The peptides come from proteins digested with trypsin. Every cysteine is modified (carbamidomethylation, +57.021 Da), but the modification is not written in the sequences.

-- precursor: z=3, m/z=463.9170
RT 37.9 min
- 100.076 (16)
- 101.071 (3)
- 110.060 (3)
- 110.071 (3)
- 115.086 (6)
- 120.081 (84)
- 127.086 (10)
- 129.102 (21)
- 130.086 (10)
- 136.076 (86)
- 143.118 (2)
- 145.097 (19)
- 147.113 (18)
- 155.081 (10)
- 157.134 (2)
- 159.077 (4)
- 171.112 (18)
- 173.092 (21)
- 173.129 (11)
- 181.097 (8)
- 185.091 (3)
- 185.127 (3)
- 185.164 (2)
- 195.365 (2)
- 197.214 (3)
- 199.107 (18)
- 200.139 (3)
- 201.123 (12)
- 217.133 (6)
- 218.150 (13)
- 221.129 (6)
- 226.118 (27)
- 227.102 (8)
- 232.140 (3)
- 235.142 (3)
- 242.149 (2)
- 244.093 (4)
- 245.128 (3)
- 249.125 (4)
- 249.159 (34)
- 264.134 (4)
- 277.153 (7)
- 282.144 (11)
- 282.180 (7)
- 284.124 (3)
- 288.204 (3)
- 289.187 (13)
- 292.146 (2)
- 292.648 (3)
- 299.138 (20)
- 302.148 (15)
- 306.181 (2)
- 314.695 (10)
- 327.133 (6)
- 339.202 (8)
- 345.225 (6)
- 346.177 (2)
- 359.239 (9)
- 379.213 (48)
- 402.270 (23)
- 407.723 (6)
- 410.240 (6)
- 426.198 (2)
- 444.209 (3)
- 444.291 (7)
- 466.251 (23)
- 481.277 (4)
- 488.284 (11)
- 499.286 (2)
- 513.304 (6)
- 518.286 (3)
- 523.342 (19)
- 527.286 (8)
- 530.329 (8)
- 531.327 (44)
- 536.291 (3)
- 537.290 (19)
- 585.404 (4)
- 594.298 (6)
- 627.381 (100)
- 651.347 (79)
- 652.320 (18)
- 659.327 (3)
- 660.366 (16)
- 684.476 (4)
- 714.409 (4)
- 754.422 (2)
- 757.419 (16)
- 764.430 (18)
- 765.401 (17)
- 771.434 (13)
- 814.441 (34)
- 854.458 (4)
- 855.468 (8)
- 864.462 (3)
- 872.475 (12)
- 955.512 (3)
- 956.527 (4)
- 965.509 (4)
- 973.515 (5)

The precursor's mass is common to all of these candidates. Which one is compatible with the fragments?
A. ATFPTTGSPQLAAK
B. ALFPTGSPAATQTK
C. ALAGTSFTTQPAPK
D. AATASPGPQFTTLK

Answer A: ATFPTTGSPQLAAK.

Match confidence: 0.99
Fragment assignments:
101.071: immonium Q
120.081: immonium F
129.102: y1-H2O
130.086: y1-NH3
145.097: y3^2
147.113: y1
155.081: b2-H2O
173.092: b2
200.139: y2-H2O
201.123: y2-NH3
218.150: y2
289.187: y3
302.148: b3-H2O
339.202: PQL internal
346.177: TFP internal
402.270: y4
410.240: PQLA internal
444.209: PTTGS internal
481.277: PQLAA internal
513.304: y5-NH3
527.286: y11-NH3^2
530.329: y5
627.381: y6
714.409: y7
771.434: y8
872.475: y9
955.512: y10-H2O
Probably co-isolated: YYVTVIDAPGHR (3+), giving b2 327.133, y4 466.251, y5 537.290, y7 765.401, y8 864.462, y9 965.509